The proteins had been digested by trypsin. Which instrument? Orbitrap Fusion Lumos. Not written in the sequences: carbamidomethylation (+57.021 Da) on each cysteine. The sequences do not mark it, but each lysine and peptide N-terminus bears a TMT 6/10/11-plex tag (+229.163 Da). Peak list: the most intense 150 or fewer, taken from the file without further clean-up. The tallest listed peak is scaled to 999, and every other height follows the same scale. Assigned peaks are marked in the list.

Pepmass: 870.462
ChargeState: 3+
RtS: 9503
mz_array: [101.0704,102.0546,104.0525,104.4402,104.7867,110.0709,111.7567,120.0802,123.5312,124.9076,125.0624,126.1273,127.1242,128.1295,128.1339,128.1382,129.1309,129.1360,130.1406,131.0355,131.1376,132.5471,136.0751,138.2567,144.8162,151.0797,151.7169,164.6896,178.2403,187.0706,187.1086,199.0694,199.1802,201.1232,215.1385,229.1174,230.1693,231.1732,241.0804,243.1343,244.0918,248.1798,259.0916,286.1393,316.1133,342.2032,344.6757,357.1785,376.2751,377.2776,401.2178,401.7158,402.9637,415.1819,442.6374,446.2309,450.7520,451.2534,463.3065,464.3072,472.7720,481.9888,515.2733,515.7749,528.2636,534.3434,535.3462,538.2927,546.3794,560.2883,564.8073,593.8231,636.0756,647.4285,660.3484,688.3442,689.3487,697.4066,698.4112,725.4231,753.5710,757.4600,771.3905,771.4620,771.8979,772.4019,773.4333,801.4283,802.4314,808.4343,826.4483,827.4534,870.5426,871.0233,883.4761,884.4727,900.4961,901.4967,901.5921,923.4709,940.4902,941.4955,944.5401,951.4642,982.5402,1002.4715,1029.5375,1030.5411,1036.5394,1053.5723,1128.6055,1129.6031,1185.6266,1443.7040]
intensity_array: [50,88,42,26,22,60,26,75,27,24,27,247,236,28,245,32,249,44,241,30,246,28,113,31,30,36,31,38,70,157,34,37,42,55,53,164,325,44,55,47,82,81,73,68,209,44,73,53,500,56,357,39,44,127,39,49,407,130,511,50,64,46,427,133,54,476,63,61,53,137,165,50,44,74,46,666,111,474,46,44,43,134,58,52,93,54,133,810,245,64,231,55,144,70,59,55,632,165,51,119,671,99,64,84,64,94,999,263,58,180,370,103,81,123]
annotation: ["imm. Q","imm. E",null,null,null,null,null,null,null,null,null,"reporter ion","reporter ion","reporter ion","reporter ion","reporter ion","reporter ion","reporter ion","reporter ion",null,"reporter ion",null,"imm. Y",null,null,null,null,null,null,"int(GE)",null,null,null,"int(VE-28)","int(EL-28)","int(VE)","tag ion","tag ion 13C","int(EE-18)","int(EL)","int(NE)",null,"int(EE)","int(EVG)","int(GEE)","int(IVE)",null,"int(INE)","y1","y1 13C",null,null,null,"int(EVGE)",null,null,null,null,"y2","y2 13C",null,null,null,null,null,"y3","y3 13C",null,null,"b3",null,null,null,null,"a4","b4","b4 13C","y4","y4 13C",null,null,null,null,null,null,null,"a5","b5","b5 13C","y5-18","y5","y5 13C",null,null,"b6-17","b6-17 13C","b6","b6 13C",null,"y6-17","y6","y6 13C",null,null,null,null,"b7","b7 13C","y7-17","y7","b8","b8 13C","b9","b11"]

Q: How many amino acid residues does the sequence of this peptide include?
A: 19 residues.

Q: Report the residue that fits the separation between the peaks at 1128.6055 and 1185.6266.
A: Delta = 57.0211; match: glycine (G) (residue mass 57.0215).

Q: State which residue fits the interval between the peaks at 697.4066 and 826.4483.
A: Peak-to-peak difference 129.0417; matches glutamate (E), residue mass 129.0426.

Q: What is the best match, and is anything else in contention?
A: {"NSEQIVEVGEELINEYASK": 0.99}

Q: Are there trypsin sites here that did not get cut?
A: Zero.

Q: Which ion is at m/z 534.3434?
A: m/z 534.3434 represents y3, namely the last 3 residues (ASK), charge 1+.

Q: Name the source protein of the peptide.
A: ER membrane protein complex subunit 2 (EMC2, A0ABI7WE82), residues 29 to 47.